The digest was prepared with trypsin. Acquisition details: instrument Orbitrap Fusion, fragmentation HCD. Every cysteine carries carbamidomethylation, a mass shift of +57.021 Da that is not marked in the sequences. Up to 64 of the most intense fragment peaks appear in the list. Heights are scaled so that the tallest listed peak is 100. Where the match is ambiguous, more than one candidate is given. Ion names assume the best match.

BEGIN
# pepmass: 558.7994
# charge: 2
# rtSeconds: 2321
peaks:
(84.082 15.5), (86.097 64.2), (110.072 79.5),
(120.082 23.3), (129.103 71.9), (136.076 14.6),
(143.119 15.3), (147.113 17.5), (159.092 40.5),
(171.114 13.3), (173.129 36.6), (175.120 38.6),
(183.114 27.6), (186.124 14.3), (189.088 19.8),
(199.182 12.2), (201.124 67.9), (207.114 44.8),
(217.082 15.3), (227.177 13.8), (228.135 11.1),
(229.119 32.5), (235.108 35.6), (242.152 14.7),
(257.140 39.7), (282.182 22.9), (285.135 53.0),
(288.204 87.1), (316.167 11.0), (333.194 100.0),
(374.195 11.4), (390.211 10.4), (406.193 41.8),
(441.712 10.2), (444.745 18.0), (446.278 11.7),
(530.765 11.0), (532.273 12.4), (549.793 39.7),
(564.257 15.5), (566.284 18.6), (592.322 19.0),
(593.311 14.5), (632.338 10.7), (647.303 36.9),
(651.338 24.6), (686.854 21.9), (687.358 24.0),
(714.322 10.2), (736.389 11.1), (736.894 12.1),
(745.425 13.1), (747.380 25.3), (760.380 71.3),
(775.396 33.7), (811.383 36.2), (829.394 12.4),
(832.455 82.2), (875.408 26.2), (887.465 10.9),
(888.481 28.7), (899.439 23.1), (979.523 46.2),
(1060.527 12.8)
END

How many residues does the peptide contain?
The peptide is 9 residues long.

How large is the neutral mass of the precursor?
1115.584 Da, which is the difference m/z − 1.00728 multiplied by 2.

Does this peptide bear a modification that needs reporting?
The answer is no.

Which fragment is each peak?
ion	m/z
y(1)+ +R	175.120
y(3)+ +SQ	390.211
y(5)+ +LE	632.338
y(6)+ +L	745.425
y(7)+ +S	832.455
y(8)+ +F	979.523
b(2)+ +HF	285.135
a(2)+	257.140
precursor-H2O++	549.793
immonium L/I	86.097
immonium H	110.072
immonium F	120.082

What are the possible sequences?
HFSLLESQR
Est. probability: 0.99
Alternative assignments: n/a

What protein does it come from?
Cytosolic iron-sulfur assembly component 3 (CIAO3, Q9H6Q4), residues 159 to 167.